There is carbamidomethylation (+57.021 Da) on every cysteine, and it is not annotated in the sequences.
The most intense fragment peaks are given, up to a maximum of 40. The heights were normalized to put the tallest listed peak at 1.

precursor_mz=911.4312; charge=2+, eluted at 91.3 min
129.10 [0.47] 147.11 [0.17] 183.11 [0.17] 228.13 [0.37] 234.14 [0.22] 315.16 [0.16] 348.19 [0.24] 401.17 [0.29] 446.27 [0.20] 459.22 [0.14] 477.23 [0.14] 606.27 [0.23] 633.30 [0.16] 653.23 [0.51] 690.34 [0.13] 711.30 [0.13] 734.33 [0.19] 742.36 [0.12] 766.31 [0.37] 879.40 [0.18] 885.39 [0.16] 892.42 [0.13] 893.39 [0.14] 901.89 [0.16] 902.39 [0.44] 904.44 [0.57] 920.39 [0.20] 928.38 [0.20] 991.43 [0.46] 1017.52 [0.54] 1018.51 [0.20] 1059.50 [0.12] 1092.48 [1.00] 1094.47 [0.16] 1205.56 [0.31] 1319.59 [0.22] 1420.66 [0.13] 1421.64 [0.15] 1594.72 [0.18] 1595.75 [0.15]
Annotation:
| m/z | ion |
|---|---|
| 129.10 | y1-H2O+ |
| 147.11 | y1+ |
| 228.13 | b2+ |
| 315.16 | b3+ |
| 446.27 | y3+ |
| 690.34 | y5+ |
| 902.39 | y7-H2O+ |
| 920.39 | y7+ |
| 991.43 | y8+ |
| 1092.48 | y9+ |
| 1205.56 | y10+ |
| 1319.59 | y11+ |
| 1420.66 | y12+ |
| 1594.72 | y14+ |
Top candidate: LNSSTNLTADDDEWLK 99%
Modified residues: none; Bonds covered: 11 of 15; Species: Bacillus atrophaeus

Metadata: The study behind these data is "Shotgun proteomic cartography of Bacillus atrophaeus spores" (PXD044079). Sample source (organism): Bacillus atrophaeus ATCC 9372. Sample details: strain: ATCC 9372; material: spores; extract: SDS-PAGE single band, trypsin digest. The peptides come from proteins digested with trypsin. Acquired on Q Exactive HF.